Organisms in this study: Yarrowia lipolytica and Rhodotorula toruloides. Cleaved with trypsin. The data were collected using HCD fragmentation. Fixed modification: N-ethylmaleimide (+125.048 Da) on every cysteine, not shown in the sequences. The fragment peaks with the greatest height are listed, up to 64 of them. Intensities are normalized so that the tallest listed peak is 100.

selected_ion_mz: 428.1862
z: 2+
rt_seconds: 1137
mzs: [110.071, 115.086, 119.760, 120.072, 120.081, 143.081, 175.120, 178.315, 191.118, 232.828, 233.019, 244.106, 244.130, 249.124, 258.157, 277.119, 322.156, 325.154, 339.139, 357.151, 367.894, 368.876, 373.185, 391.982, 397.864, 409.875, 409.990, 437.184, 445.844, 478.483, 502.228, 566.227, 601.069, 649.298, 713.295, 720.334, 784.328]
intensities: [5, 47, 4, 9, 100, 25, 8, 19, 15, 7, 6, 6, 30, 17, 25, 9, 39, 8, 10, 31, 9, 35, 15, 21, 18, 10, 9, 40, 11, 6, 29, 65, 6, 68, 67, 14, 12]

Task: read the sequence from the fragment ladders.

Precursor m/z = 428.1862, charge = 2+, neutral mass = 854.358 Da.

y ladder, starting at 19.018 for water plus a proton, read from the C-terminus:
y1 175.120: +156.102 = R
y2 322.156: +147.036 = M(+15.99)
y3 437.184: +115.028 = D
y4 566.227: +129.043 = E
y5 713.295: +147.068 = F
y6 784.328: +71.033 = A
From the final y ion to the whole peptide (MH+): 71.04 = A

The peptide matched here is AAFEDM[Oxidation]R; its mass is calculated as 854.359 Da.

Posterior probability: 99%
Peak annotations:
115.09 a2
120.08 imm. F
143.08 b2
175.12 y1
249.12 internal FE-CO
258.16 y2-CH4SO
277.12 internal FE
322.16 y2
325.15 y5-CH4SO++
357.15 y5++
373.19 y3-CH4SO
437.18 y3
502.23 y4-CH4SO
566.23 y4
649.30 y5-CH4SO
713.30 y5
720.33 y6-CH4SO
784.33 y6